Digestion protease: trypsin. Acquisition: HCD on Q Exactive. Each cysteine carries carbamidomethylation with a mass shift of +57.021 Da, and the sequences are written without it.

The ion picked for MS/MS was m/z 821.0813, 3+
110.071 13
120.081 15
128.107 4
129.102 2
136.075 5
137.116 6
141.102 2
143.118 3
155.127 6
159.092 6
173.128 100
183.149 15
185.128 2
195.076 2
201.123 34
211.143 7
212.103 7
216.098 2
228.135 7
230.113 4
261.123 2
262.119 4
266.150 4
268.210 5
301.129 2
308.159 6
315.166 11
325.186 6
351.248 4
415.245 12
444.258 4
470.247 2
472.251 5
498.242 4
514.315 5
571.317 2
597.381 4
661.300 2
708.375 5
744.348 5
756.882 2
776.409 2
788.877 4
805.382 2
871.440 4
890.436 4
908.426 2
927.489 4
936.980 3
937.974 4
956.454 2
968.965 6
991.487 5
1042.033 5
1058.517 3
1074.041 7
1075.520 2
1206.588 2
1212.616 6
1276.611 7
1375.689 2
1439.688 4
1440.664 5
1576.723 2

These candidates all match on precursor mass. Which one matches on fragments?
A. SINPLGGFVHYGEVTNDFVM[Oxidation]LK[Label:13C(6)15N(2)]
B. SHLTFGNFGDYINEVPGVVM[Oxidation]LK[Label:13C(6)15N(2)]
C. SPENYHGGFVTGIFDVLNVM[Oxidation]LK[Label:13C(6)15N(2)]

It is A, SINPLGGFVHYGEVTNDFVM[Oxidation]LK[Label:13C(6)15N(2)]. The number of matched b and y ions is 14 for A, 4 for B and 4 for C.

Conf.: 0.99
Fragment ions: 155.127 y1 | 268.210 y2 | 415.245 y3 | 514.315 y4 | 776.409 y6 | 890.436 y7 | 991.487 y8 | 1276.611 y11 | 1439.688 y12 | 788.877 y13(2+) | 968.965 y17(2+) | 1074.041 y19(2+) | 201.123 b2 | 315.166 b3 | 137.116 y1-18 | 351.248 y3-64 | 597.381 y5-64 | 1375.689 y12-64 | 756.882 y13-64(2+) | 1042.033 y19-64(2+) | 173.128 a2 | 183.149 internal PL-28 | 211.143 internal PL | 212.103 internal NP | 216.098 internal TN | 228.135 internal IN | 262.119 internal GGF | 301.129 internal HY | 325.186 internal INP | 472.251 internal PLGGF | 110.071 imm(H) | 120.081 imm(F) | 136.075 imm(Y)